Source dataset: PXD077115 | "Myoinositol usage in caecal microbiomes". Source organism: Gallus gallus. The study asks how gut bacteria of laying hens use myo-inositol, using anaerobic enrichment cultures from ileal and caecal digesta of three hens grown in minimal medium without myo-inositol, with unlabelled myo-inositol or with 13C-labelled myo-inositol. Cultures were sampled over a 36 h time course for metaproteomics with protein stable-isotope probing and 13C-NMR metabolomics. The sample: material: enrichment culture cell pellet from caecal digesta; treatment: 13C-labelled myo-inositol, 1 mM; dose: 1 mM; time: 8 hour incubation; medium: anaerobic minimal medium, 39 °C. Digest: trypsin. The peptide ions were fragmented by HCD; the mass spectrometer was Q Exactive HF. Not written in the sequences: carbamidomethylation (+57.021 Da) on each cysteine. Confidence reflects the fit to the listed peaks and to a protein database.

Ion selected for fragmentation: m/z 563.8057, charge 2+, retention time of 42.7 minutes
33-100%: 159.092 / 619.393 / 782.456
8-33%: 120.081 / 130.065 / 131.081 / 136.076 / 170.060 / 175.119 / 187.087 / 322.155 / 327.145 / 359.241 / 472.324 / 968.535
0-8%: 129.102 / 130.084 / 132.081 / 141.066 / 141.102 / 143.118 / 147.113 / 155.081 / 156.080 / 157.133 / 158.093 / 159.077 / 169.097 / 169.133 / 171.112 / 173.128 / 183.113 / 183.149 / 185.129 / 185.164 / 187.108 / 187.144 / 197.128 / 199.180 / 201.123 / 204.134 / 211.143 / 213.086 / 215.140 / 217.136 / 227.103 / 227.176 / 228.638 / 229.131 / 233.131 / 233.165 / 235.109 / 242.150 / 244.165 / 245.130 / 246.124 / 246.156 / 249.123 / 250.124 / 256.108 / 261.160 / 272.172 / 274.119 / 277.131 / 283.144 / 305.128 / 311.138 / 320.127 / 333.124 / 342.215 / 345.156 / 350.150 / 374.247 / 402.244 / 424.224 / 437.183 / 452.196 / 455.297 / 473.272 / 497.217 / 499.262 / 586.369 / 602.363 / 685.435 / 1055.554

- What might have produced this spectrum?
  - ASWYFLLAR 99%

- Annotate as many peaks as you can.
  [(175.119, "y1"), (246.156, "y2"), (359.241, "y3"), (472.324, "y4"), (619.393, "y5"), (782.456, "y6"), (968.535, "y7"), (159.077, "b2"), (345.156, "b3"), (158.093, "y1-NH3"), (229.131, "y2-NH3"), (342.215, "y3-NH3"), (455.297, "y4-NH3"), (602.363, "y5-NH3"), (141.066, "b2-H2O"), (327.145, "b3-H2O"), (131.081, "a2"), (157.133, "internal LA-CO"), (185.129, "internal LA"), (199.180, "internal LL-CO"), (227.176, "internal LL"), (233.165, "internal FL-CO"), (246.124, "internal SW-CO"), (256.108, "internal SW-H2O"), (261.160, "internal FL"), (274.119, "internal SW"), (283.144, "internal YF-CO"), (311.138, "internal YF"), (322.155, "internal WY-CO"), (350.150, "internal WY"), (374.247, "internal FLL"), (424.224, "internal YFL"), (437.183, "internal SWY"), (497.217, "internal WYF"), (120.081, "imm. F"), (136.076, "imm. Y"), (159.092, "imm. W")]

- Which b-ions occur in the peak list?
  b2 and b3.

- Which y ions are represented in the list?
  y1, y2, y3, y4, y5, y6 and y7.